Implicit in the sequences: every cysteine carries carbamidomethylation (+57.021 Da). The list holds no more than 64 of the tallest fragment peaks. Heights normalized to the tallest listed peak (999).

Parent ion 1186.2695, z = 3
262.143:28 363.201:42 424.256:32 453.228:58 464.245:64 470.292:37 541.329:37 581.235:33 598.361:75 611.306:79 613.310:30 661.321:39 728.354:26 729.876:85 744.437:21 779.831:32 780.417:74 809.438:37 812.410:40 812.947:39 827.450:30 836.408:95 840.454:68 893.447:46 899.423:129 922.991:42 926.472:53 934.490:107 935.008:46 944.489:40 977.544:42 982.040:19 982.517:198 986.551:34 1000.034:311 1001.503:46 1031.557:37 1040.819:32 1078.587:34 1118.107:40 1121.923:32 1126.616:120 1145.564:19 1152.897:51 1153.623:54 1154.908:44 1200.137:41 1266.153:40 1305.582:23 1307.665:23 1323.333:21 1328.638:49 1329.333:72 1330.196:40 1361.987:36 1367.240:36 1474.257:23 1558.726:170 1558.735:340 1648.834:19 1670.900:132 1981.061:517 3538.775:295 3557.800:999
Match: KDLLQNNTTDITTVINTIPGVFMQSSNFTTSR
Certainty: 0.90
Lower-ranked matches: none close
PTMs: none
Elemental formula: C153H250N42O53S
Monoisotopic mass: 3555.7879 Da
Intensity explained: 41%
Backbone bonds with an ion: 12 of 31
Protein: Iron complex outermembrane recepter protein (SAMN05444388_103414, A0A1M5LCE9)
Taxon: Flavobacterium johnsoniae
Marked peaks: b18-H2O = 1981.061, y14 = 1558.735, b18++ = 1000.034, b15 = 1670.900, y8 = 899.423, b21++ = 1126.616, b17-H2O++ = 934.490, y15++ = 836.408, b13++ = 729.876, y5 = 611.306, b5 = 598.361, y4 = 464.245, y3 = 363.201, b22++ = 1200.137, b21-NH3++ = 1118.107, b4 = 470.292, b15-NH3++ = 827.450, y11 = 1305.582, y30-NH3++ = 1648.834

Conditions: Source organism: Flavobacterium johnsoniae. Sample details: medium: CYE medium. The digestion used trypsin. Acquired on timsTOF Pro.